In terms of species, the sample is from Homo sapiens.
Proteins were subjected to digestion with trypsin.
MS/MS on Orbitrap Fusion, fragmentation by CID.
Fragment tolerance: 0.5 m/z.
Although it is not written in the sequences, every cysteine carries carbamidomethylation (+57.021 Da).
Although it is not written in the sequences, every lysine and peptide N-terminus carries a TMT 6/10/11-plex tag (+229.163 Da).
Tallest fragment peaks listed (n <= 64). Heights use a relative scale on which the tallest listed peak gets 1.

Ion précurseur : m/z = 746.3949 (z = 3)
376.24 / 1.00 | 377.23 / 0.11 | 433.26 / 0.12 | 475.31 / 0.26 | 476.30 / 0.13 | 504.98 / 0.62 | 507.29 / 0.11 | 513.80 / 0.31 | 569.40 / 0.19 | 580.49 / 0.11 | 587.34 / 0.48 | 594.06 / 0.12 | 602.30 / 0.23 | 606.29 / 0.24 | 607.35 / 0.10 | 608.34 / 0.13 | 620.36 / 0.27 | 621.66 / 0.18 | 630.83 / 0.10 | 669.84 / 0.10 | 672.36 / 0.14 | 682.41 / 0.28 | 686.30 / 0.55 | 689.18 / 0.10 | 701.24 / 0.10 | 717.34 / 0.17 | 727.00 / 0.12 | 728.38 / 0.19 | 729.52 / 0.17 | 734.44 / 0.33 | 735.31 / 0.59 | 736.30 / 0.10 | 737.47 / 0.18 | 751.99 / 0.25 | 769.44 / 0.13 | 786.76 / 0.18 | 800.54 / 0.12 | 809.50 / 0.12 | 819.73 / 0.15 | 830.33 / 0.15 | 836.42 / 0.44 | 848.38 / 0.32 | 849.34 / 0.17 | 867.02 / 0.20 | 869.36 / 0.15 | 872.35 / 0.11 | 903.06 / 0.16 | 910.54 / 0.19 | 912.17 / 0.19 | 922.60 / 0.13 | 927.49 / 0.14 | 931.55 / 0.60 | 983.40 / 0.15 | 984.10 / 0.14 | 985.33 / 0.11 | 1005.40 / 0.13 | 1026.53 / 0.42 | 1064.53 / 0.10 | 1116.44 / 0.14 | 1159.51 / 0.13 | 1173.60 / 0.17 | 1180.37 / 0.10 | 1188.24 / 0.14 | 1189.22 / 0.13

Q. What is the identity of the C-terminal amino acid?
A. Lysine [K].

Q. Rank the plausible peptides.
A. PNQISGTVFSELDDEK (0.99)

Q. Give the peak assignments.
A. 376.24 [y(1)] | 504.98 [b(8)-H2O++] | 931.55 [b(15)++] | 735.31 [y(4)] | 686.30 [b(11)-H2O++] | 587.34 [b(9)++] | 1026.53 [b(8)] | 848.38 [y(5)] | 513.80 [b(8)++] | 682.41 [b(4)] | 620.36 [y(3)] | 751.99 [b(12)++] | 606.29 [y(8)++] | 602.30 [y(3)-H2O] | 867.02 [b(14)++] | 1173.60 [b(9)] | 849.34 [y(5) iso1] | 717.34 [y(4)-H2O] | 927.49 [b(7)] | 769.44 [b(5)] | 922.60 [b(15)-H2O++] | 800.54 [b(13)-H2O++] | 809.50 [b(13)++] | 377.23 [y(1) iso1] | 736.30 [y(4) iso1] | 630.83 [b(10)++] | 1064.53 [y(7)]